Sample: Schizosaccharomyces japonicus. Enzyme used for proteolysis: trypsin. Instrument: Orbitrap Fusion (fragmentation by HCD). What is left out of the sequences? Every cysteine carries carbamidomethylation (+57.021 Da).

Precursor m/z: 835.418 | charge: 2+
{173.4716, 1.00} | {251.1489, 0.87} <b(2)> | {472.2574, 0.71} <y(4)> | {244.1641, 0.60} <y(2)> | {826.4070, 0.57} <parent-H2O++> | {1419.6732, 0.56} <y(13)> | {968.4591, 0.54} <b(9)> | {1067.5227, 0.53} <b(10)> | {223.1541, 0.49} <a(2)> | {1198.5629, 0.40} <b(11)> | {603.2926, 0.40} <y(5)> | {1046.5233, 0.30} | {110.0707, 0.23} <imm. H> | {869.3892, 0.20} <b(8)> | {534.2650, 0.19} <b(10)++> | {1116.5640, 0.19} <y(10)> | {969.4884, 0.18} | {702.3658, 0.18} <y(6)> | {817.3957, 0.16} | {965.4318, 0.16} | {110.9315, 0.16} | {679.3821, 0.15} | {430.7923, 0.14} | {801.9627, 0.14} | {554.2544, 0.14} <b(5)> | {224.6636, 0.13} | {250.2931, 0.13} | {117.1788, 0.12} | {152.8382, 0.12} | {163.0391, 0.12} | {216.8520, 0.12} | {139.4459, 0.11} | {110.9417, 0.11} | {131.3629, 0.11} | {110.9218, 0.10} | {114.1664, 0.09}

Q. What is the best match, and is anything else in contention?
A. HLSSEESVVVMPMPK [0.99]

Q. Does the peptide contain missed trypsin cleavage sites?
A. The peptide contains none.

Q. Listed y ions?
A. y2, y4, y5, y6, y10 and y13.